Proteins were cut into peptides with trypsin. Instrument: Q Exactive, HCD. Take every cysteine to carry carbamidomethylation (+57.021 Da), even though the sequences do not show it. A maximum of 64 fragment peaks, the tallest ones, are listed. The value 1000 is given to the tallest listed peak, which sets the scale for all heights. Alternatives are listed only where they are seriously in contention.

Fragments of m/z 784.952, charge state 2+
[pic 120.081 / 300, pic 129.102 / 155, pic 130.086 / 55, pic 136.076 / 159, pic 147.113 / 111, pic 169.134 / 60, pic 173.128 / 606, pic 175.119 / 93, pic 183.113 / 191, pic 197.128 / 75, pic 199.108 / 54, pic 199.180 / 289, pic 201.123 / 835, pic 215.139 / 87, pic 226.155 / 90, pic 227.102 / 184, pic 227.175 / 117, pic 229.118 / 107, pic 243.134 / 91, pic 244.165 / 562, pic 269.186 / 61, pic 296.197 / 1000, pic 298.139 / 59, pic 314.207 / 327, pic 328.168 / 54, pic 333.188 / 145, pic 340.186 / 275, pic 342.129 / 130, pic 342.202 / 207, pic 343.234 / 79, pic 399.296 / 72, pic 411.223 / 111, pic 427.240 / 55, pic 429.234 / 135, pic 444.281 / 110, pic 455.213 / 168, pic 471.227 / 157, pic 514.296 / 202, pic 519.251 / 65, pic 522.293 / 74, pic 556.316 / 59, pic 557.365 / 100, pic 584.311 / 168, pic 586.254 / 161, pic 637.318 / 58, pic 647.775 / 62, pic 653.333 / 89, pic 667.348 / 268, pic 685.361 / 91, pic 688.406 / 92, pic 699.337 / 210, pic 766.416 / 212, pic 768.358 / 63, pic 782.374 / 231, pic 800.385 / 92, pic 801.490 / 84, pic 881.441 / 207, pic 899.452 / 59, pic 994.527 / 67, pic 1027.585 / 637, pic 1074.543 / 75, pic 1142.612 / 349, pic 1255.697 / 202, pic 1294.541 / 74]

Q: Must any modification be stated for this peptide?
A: Negative.

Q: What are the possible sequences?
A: ISIIDPELMLTVPK
Estimated confidence: very high, 99%

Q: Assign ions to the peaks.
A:
y1-H2O 129.102
y1-NH3 130.086
y1 147.113
int VP-CO 169.134
a2 173.128
b2-H2O 183.113
int VP 197.128
int PE-CO 199.108
int II-CO 199.180
b2 201.123
int LT 215.139
y2-H2O 226.155
int PE 227.102
int II 227.175
int ID 229.118
int EL 243.134
y2 244.165
b3-H2O 296.197
b3 314.207
int PEL 340.186
int DPE 342.129
int IID 342.202
y3 343.234
int SIID 429.234
y4 444.281
int IDPE 455.213
int PELM 471.227
y9++ 514.296
y5 557.365
int PELML 584.311
int PELMLT 685.361
y6 688.406
y7 801.490
b9-H2O 994.527
y9 1027.585
y10 1142.612
y11 1255.697

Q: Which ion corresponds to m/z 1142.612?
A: Peak at m/z 1142.612, assigned y10: the last 10 residues (DPELMLTVPK), charge 1+.